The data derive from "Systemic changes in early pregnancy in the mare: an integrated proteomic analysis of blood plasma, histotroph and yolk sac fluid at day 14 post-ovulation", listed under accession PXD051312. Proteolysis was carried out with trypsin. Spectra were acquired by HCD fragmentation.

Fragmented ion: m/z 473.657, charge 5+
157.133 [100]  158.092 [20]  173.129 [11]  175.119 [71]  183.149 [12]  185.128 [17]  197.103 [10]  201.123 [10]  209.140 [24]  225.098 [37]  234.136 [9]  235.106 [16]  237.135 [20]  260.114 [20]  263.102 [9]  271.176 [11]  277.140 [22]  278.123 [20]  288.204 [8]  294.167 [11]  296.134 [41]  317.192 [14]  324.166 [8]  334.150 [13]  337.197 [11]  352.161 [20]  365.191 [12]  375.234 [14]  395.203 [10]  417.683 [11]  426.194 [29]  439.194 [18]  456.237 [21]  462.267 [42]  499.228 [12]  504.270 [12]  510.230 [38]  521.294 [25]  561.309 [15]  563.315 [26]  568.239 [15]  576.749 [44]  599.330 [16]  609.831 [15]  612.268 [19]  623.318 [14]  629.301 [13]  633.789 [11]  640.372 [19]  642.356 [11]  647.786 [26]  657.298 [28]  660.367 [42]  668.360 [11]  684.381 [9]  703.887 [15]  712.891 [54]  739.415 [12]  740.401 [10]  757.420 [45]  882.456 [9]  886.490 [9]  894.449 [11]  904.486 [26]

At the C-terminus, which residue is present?
Arginine, symbol R.

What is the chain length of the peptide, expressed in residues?
The peptide has 22 residues.

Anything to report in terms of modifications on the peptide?
The answer is no.

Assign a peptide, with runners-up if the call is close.
ALASHVDFVGGLHRFPPTSSLR
ID confidence: 99%
Also possible: -

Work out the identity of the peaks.
157.133 -> a2, 158.092 -> y1-NH3, 173.129 -> int. SL-CO, 175.119 -> y1, 185.128 -> b2, 197.103 -> int. SH-CO, 201.123 -> int. SL, 209.140 -> int. HV-CO, 225.098 -> int. SH, 235.106 -> int. DF-CO, 237.135 -> int. HV, 263.102 -> int. DF, 271.176 -> y2-NH3, 278.123 -> int. ASH-H2O, 288.204 -> y2, 294.167 -> int. HR, 296.134 -> int. ASH, 324.166 -> int. SHV, 352.161 -> int. HVD, 365.191 -> int. GGLH, 375.234 -> y3, 395.203 -> int. ASHV, 439.194 -> int. SHVD, 462.267 -> y4, 499.228 -> int. HVDF, 561.309 -> b6-H2O, 563.315 -> y5, 599.330 -> y10^2, 642.356 -> y6-H2O, 660.367 -> y6, 684.381 -> y12^2, 703.887 -> y13-H2O^2, 712.891 -> y13^2, 739.415 -> y7-H2O, 757.420 -> y7, 904.486 -> y8

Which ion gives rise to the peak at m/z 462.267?
For m/z 462.267, the assignment is y4: the last 4 residues (SSLR), charge 1+.

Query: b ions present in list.
b2.

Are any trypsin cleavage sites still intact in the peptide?
1: after R14.

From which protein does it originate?
Tripeptidyl-peptidase 1 (TPP1, F6TJX5), residues 183 to 204.